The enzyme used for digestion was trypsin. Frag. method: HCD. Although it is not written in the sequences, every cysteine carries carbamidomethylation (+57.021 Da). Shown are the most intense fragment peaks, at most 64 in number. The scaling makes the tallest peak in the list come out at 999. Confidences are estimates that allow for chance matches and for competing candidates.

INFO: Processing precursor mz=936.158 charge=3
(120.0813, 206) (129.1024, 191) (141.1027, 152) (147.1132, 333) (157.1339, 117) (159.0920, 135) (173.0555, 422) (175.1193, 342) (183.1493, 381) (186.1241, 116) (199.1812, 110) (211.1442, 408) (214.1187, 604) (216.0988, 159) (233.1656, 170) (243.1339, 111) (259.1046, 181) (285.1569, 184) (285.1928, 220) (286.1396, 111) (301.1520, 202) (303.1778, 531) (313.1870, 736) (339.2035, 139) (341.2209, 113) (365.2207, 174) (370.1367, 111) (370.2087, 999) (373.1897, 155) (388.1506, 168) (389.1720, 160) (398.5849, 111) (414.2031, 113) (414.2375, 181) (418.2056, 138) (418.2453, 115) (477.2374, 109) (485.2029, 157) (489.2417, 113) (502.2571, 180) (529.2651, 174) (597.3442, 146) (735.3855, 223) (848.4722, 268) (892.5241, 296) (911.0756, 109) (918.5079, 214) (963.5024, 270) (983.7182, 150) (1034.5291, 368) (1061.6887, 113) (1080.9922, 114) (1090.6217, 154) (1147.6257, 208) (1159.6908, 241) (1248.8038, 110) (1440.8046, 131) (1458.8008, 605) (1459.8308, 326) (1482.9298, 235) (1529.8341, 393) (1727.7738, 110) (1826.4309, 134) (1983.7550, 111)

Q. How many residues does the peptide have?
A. It contains 27 residues.

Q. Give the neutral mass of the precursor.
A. Using (m/z − 1.00728) × 3, the mass is 2805.452 Da.

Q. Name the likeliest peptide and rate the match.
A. [Carbamyl]-GLVGVGEASYSTIAPTLIADLFVADQR
How sure: 99%

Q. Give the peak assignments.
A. 120.0813 is imm. F; 175.1193 is y1; 186.1241 is a2; 214.1187 is b2; 285.1928 is a3; 286.1396 is int. VGE; 303.1778 is y2; 313.1870 is b3; 370.2087 is b4; 418.2056 is y3; 489.2417 is y4; 735.3855 is y6; 848.4722 is y7; 963.5024 is y8; 1034.5291 is y9; 1147.6257 is y10; 1440.8046 is y13-H2O; 1458.8008 is y13; 1529.8341 is y14

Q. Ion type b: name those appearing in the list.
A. b2, b3 and b4.

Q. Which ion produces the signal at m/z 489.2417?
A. You are looking at y4 at m/z 489.2417, which corresponds to the last 4 residues (ADQR), charge 1+.

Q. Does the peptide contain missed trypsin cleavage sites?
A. There are none.

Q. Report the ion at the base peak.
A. Ion b4 is the peak at m/z 370.2087: the first 4 residues (GLVG), charge 1+.